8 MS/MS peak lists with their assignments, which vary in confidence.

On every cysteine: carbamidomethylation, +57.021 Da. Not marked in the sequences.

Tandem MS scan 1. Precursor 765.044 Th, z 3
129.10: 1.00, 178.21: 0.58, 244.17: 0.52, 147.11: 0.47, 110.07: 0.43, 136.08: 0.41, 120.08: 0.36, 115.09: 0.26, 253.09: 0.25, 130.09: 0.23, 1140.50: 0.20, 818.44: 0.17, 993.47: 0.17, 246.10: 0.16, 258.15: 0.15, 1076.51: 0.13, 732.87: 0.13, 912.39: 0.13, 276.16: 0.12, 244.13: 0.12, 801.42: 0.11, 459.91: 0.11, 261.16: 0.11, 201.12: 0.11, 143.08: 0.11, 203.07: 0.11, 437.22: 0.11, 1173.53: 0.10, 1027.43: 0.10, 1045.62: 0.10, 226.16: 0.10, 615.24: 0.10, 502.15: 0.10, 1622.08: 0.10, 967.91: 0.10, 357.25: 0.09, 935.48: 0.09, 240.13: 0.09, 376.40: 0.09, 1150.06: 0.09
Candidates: not identified

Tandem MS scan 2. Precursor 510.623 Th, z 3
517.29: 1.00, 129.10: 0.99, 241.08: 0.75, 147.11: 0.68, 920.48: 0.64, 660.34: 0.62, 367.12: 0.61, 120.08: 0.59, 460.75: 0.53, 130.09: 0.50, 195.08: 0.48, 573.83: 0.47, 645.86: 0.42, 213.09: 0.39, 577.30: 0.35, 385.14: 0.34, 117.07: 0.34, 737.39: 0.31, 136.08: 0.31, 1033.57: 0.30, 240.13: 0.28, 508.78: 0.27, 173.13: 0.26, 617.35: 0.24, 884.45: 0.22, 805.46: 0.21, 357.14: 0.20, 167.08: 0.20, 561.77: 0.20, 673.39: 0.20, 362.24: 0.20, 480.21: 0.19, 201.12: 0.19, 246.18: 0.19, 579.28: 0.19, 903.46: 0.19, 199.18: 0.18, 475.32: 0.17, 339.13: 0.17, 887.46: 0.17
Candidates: unidentified

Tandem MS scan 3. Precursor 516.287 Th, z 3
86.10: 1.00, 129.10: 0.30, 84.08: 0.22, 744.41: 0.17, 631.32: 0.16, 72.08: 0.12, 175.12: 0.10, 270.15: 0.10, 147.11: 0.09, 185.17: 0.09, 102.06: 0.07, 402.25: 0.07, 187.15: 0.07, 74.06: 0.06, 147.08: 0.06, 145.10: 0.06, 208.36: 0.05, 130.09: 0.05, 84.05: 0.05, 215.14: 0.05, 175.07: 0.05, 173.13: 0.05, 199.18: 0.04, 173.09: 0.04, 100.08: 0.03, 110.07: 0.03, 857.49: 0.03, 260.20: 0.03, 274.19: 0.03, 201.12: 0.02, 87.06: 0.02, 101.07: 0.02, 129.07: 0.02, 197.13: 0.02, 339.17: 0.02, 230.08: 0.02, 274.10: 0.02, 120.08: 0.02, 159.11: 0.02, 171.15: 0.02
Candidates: no reliable match

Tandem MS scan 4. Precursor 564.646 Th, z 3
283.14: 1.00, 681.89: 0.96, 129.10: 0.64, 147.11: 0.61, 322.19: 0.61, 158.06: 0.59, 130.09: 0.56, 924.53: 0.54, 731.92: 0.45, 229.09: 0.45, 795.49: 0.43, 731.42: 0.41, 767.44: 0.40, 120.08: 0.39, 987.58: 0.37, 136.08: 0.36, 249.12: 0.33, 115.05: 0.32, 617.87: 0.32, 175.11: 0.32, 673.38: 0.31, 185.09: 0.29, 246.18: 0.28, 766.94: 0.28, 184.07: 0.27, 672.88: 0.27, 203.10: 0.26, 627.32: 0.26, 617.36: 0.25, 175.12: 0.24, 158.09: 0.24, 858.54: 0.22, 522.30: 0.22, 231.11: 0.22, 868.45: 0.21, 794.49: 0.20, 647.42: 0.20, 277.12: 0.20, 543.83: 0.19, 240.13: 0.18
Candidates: no reliable match

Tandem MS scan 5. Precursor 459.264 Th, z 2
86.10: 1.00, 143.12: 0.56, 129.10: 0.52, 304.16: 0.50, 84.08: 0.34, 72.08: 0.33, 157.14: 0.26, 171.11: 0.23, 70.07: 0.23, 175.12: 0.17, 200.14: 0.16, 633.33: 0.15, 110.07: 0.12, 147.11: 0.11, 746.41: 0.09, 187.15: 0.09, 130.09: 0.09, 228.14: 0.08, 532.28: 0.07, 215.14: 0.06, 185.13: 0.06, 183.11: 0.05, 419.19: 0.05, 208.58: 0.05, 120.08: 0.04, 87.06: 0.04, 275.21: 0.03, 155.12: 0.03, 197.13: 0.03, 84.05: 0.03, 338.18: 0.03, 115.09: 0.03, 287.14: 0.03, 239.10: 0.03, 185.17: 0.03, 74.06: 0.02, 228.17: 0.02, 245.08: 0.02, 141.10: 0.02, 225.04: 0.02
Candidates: not identified

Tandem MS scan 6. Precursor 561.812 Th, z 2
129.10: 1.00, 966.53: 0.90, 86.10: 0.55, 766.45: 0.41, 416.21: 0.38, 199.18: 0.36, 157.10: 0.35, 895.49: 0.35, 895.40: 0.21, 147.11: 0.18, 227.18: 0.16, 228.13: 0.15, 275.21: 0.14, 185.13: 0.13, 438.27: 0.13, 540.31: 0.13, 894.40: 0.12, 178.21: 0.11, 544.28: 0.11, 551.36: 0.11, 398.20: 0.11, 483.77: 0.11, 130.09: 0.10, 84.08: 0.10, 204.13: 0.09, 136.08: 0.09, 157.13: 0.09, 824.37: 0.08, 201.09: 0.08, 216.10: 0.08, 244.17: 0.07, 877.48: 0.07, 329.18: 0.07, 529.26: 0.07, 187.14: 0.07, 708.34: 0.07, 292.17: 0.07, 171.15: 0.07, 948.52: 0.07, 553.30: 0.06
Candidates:
  [+42.0106]-IAESQLYKK as its M+1 isotope - 0.90
Modifications: acetylation on the N-terminus
Chemical formula: C51H84N12O16
Fragment annotation:
84.08 → immonium K-NH3
86.10 → immonium L/I
129.10 → y1-H2O
130.09 → y1-NH3
136.08 → immonium Y
147.11 → y1
201.09 → int AE
216.10 → int SQ
275.21 → y2
292.17 → int YK
329.18 → int SQL
438.27 → y3
483.77 → y8(2+)
551.36 → y4
766.45 → y6
877.48 → y7-H2O
895.49 → y7
948.52 → y8-H2O
966.53 → y8

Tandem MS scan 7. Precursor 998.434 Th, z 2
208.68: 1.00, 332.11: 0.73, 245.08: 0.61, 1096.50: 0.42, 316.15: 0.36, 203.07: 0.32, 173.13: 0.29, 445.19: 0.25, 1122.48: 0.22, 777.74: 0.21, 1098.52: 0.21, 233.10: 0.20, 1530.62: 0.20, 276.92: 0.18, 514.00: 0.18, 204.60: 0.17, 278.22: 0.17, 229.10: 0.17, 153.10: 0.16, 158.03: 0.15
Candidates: none found

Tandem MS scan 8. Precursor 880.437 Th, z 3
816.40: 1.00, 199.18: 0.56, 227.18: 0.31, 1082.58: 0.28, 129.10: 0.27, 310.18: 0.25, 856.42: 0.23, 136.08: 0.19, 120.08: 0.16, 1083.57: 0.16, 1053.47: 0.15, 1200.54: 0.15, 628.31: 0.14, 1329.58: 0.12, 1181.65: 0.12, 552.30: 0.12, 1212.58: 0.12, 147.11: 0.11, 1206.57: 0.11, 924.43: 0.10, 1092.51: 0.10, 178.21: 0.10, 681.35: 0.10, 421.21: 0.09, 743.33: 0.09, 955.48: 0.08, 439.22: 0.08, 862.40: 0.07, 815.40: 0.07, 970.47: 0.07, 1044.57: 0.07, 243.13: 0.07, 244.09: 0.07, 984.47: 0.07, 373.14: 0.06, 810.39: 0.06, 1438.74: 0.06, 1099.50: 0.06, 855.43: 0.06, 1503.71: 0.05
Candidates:
  ILLN[+0.9840]NRIEDVQEFENEELEYK as its M+1 isotope - 0.85
  ILLNN[+0.9840]RIEDVQEFENEELEYK as its M+1 isotope - 0.10
Modifications: deamidation on N4
Chemical formula: C116H180N28O42
Fragment annotation for the leading candidate:
120.08 → immonium F
129.10 → y1-H2O
136.08 → immonium Y
147.11 → y1
199.18 → a2
227.18 → b2
243.13 → int IE
244.09 → int EN
310.18 → y2
373.14 → int ENE
421.21 → y3-H2O
439.22 → y3
552.30 → y4
681.35 → y5
810.39 → y6
924.43 → y7
970.47 → b16-H2O(2+)
1053.47 → y8
1082.58 → b9
1092.51 → y17(2+)
1181.65 → b10
1200.54 → y9
1206.57 → y19(2+)
1329.58 → y10

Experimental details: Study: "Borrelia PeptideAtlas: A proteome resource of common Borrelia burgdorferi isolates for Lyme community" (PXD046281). The sample was sourced from Borreliella burgdorferi. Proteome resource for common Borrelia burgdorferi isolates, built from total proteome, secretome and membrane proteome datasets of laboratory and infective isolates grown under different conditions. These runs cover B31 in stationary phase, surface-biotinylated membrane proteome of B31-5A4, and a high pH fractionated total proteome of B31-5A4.